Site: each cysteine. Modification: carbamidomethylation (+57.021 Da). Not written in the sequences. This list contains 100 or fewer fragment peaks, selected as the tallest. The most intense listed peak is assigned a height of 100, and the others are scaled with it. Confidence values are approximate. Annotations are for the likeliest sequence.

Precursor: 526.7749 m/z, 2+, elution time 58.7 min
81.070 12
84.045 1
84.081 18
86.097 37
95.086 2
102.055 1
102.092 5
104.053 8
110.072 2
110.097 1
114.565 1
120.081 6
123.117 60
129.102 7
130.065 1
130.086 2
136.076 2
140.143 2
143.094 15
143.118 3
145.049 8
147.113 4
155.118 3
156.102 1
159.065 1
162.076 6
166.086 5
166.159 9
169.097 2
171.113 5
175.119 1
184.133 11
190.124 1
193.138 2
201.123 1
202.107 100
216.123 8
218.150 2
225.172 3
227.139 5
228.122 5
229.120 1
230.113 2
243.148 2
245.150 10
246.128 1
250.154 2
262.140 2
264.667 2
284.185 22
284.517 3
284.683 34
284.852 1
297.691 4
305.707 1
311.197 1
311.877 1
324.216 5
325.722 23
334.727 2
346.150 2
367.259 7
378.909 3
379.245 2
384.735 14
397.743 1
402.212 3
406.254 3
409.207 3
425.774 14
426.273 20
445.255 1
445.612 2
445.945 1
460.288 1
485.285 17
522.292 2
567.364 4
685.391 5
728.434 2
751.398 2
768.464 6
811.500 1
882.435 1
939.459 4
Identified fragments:
  147.113 y1 +K
  262.140 y2 +D
  409.207 y3 +F
  522.292 y4 +I
  751.398 y6 +TQ
  882.435 y7 +M
  939.459 y8 +G
  171.113 b2 +IG
  129.102 y1-H2O
  130.086 y1-NH3
  143.118 a2
  84.045 immonium Q-NH3
  84.081 immonium K-NH3
  86.097 immonium L/I
  104.053 immonium M
  120.081 immonium F
Ranking: {"IGMTQIFDK": "90%"}
Modified residues: none
Molecular formula: C47H77N11O14S
Calculated mass: 1051.5372 Da
Intensity explained: 18%
Bonds covered: 7 of 8
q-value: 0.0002
Source protein: Large ribosomal subunit protein uL3c (rpl3, D1J752)
Protein positions: 10-18
Precursor neutral mass: 1051.535 Da
Order not shown by the fragments: T4-Q5

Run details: organism=Ectocarpus siliculosus. The sample was digested using trypsin. The spectra come from Q Exactive HF-X, and fragmentation was by HCD.